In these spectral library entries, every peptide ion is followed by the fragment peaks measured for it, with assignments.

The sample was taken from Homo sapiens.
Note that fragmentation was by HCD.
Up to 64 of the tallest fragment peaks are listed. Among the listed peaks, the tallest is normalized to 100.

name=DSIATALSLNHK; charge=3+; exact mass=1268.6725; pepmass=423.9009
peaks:
536.231 | 100.0
598.333 | 79.7 <y5+>
175.072 | 45.6 <a2+>
542.274 | 42.8
711.419 | 42.3 <y6+>
310.178 | 40.8
129.103 | 39.5 <y1-H2O+>
147.114 | 37.7 <y1+>
782.456 | 37.2 <y7+>
136.076 | 33.7
699.293 | 28.0
130.087 | 26.8 <y1-NH3+>
226.119 | 25.0
442.258 | 25.0 <y8++>
671.300 | 24.2
130.051 | 23.3
173.093 | 22.5 <internal-AT>
145.098 | 21.1 <internal-AT-CO>
508.238 | 20.3
173.130 | 19.6 <internal-SI-CO>
477.776 | 19.6 <y9++>
155.119 | 18.7
883.504 | 18.5 <y8+>
398.216 | 17.6 <y3+>
157.134 | 17.5 <internal-IA-CO>
203.067 | 17.1 <b2+>
155.082 | 16.7 <internal-AT-H2O>
655.366 | 16.1
502.755 | 15.6
391.734 | 15.6 <y7++>
156.077 | 15.0
110.072 | 14.8 <Imm-H>
511.305 | 13.8 <y4+>
185.130 | 13.7 <internal-IA>
298.143 | 12.6 <b3-H2O+>
284.174 | 12.5 <y2+>
468.769 | 12.1 <y9-H2O++>
407.192 | 11.9
954.542 | 10.2 <y9+>
270.147 | 10.2
356.215 | 10.1 <y6++>
394.145 | 9.4
201.125 | 8.4 <internal-SI>
618.307 | 8.1
694.390 | 7.9 <y6-NH3+>
120.082 | 7.1
792.422 | 4.7
581.311 | 4.5 <y5-NH3+>
379.193 | 4.5
115.051 | 4.4
175.120 | 4.1
268.168 | 4.1
157.062 | 4.0
187.145 | 4.0
765.432 | 4.0 <y7-NH3+>
452.226 | 3.9 <internal-SLNH>
266.163 | 3.8 <y2-H2O+>
252.111 | 3.8 <internal-NH>
185.057 | 3.7 <b2-H2O+>
127.087 | 3.6
381.189 | 3.6 <y3-NH3+>
580.325 | 3.5 <y5-H2O+>
299.671 | 3.5 <y5++>
717.311 | 3.4
Conf.: 0.99

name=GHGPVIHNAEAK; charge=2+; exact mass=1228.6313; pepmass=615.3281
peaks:
201.124 | 100.0 <y2-NH3+>
110.072 | 51.8 <Imm-H>
195.088 | 49.0 <b2+>
663.851 | 44.9
229.120 | 37.0
1035.567 | 30.7 <y10+>
669.336 | 27.2 <y6+>
598.308 | 25.2
597.807 | 24.5
782.418 | 23.5 <y7+>
753.381 | 22.5
532.277 | 22.2 <y5+>
218.152 | 20.8 <y2+>
349.164 | 18.5 <b4+>
586.814 | 12.1 <y11++>
252.110 | 11.4 <b3+>
178.063 | 11.0
978.542 | 9.3 <y9+>
504.295 | 9.1
167.094 | 8.9 <a2+>
654.847 | 8.8
418.230 | 8.7 <y4+>
136.077 | 8.6
129.103 | 8.2 <y1-H2O+>
489.232 | 7.8
452.187 | 7.6
1176.746 | 7.4
571.360 | 7.3
1159.353 | 7.3
658.372 | 6.7
526.284 | 6.7
265.153 | 6.5
292.141 | 6.3 <internal-HGP>
518.289 | 6.3 <y10++>
251.153 | 6.1 <internal-IH>
280.106 | 5.9
354.206 | 5.0
268.452 | 5.0
183.115 | 4.9
267.728 | 4.8
156.102 | 4.8
155.082 | 4.3 <internal-GP>
130.087 | 4.0 <y1-NH3+>
195.102 | 4.0
147.114 | 3.9 <y1+>
141.067 | 3.8
122.072 | 3.7
152.071 | 3.7
128.648 | 3.5
132.261 | 3.1
117.368 | 3.1
115.461 | 2.8
Conf.: 0.99

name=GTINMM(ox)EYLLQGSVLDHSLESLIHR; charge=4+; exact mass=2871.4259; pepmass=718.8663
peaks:
781.922 | 100.0 <y14++>
837.440 | 59.8 <y15-NH3++>
902.494 | 31.9 <y16++>
845.951 | 27.7 <y15++>
558.632 | 18.5
753.411 | 18.2 <y13++>
660.360 | 16.0 <y11++>
546.305 | 15.8 <y9++>
136.076 | 15.6 <Imm-Y>
625.382 | 15.5 <y5+>
836.946 | 15.5 <y15-H2O++>
425.264 | 15.3 <y3+>
558.300 | 13.2
254.151 | 13.0 <b3-H2O+>
1051.462 | 13.0 <b9-H2O+>
312.179 | 12.9 <y2+>
772.917 | 12.6 <y14-H2O++>
175.120 | 11.3 <y1+>
959.034 | 11.0 <y17++>
242.151 | 10.6 <internal-LQ>
954.543 | 9.4 <y8+>
938.369 | 8.8
1069.473 | 8.7 <b9+>
709.895 | 8.6 <y12++>
956.386 | 8.0 <b8+>
1091.601 | 7.9 <y9+>
828.435 | 7.8
786.410 | 7.1 <y20+++ iso1>
603.818 | 6.7 <y10++>
228.135 | 6.5 <internal-IN>
798.318 | 6.4
829.757 | 5.9 <y21+++>
1105.089 | 5.8 <y19++>
1040.573 | 5.8 <y18++>
440.150 | 5.8 <internal-M(ox)EY>
867.513 | 5.7 <y7+>
911.401 | 5.7
277.087 | 5.6 <internal-M(ox)E>
793.322 | 4.9 <b7+>
601.998 | 4.7 <y16+++>
786.077 | 4.4 <y20+++>
884.974 | 4.3
1034.440 | 4.2
893.986 | 4.1 <y16-NH3++>
775.311 | 4.1 <b7-H2O+>
776.303 | 4.0 <b7-NH3+>
538.354 | 3.9 <y4+>
859.946 | 3.7
522.171 | 3.5 <internal-NMM(ox)E>
868.457 | 3.4
517.245 | 3.4 <b5+>
774.412 | 3.4
537.300 | 3.4 <y9-H2O++>
1178.609 | 3.3 <y20++>
744.392 | 3.3
535.240 | 3.3
199.181 | 3.2
120.082 | 3.2
1206.628 | 3.2 <y10+>
408.128 | 3.1 <internal-MM(ox)E>
159.077 | 3.1 <b2+>
867.763 | 3.1 <y22+++>
590.322 | 3.1
393.127 | 3.0 <internal-NMM(ox)>
Conf.: 0.95

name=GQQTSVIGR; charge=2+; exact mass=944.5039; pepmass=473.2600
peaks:
760.431 | 100.0 <y7+>
632.371 | 96.0 <y6+>
531.324 | 72.1 <y5+>
345.224 | 54.0 <y3+>
186.087 | 51.4 <b2+>
232.140 | 43.1 <y2+>
169.060 | 40.3 <b2-NH3+>
444.291 | 32.1 <y4+>
743.407 | 26.9 <y7-NH3+>
371.713 | 26.6 <y7-H2O++>
742.421 | 21.7 <y7-H2O+>
129.066 | 17.5
239.113 | 17.3
175.118 | 16.2 <y1+>
185.128 | 15.7
480.255 | 13.2
297.118 | 13.1 <b3-NH3+>
157.133 | 11.2
152.034 | 10.9
671.294 | 9.2
314.144 | 8.8 <b3+>
367.171 | 8.5
362.708 | 8.1
141.065 | 8.0
158.092 | 7.7 <a2+>
110.071 | 7.7
455.740 | 7.6
447.722 | 7.3
727.344 | 7.3
283.174 | 7.0
562.245 | 7.0
240.096 | 6.7
593.340 | 6.5
725.393 | 6.5
230.113 | 6.2 <internal-QT>
762.454 | 6.1
894.480 | 6.0
710.318 | 5.7
328.198 | 5.3 <y3-NH3+>
212.102 | 5.3 <internal-QT-H2O>
447.229 | 5.3
614.360 | 5.1 <y6-H2O+>
266.124 | 5.0
766.420 | 4.9
435.743 | 4.9 <y8-H2O++>
215.112 | 4.9 <y2-NH3+>
653.335 | 4.8
156.076 | 4.6
381.177 | 4.6
456.231 | 4.5
203.113 | 4.5
554.265 | 4.5
746.365 | 4.4
526.273 | 4.2
399.187 | 4.1
371.199 | 4.1
352.198 | 4.0
433.202 | 3.9
452.259 | 3.9
213.087 | 3.9
304.161 | 3.8
185.092 | 3.7
566.796 | 3.7
363.205 | 3.6
Conf.: 0.99

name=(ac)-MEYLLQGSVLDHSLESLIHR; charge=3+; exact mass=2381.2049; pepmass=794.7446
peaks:
466.166 | 100.0 <b3+>
902.993 | 77.6 <y16++ iso1>
781.921 | 62.3 <y14++>
303.102 | 61.4 <b2+>
902.493 | 61.1 <y16++>
579.250 | 61.0 <b4+>
837.439 | 47.7 <y15-NH3++>
174.059 | 31.4 <b1+>
959.536 | 31.3 <y17++ iso1>
845.950 | 23.4 <y15++>
959.035 | 23.0 <y17++>
438.171 | 22.1 <a3+>
1041.068 | 16.6 <y18++ iso1>
136.076 | 13.9 <Imm-Y>
754.420 | 13.2 <y6+>
146.064 | 12.4 <a1+>
625.380 | 12.2 <y5+>
836.945 | 11.2 <y15-H2O++>
692.335 | 10.8 <b5+>
753.911 | 10.1 <y13++ iso1>
753.410 | 9.8 <y13++>
312.179 | 9.4 <y2+>
1091.598 | 9.4 <y9+>
546.303 | 9.2 <y9++>
425.263 | 9.0 <y3+>
1040.569 | 8.9 <y18++>
175.120 | 8.4 <y1+>
954.540 | 7.7 <y8+>
772.916 | 7.2 <y14-H2O++>
660.360 | 6.8 <y11++>
893.988 | 6.6 <y16-H2O++ iso1>
1105.589 | 6.3 <y19++ iso1>
265.119 | 6.2 <internal-EY-CO>
293.114 | 5.8 <internal-EY>
885.474 | 5.6
581.250 | 5.5
249.161 | 5.5 <internal-YL-CO>
277.156 | 5.4 <internal-YL>
709.894 | 5.2 <y12++>
388.188 | 4.9 <internal-EYL-H2O>
828.435 | 4.8
893.488 | 4.6 <y16-H2O++>
884.974 | 4.5
877.415 | 4.3 <b7+>
867.508 | 4.2 <y7+>
603.818 | 4.2 <y10++>
406.199 | 4.1 <internal-EYL>
1105.086 | 3.9 <y19++>
694.382 | 3.6 <y18+++ iso1>
247.108 | 3.5
950.526 | 3.5 <y17-NH3++>
1206.626 | 3.3 <y10+>
538.352 | 2.9 <y4+>
305.099 | 2.9
694.048 | 2.2 <y18+++>
1319.714 | 2.2 <y11+>
731.393 | 2.2
448.156 | 2.1 <b3-H2O+>
1096.584 | 2.1 <y19-NH3++>
242.151 | 2.0 <internal-LQ>
602.330 | 2.0
713.385 | 1.9
737.392 | 1.9 <y6-NH3+>
1032.059 | 1.9 <y18-NH3++>
Conf.: 0.99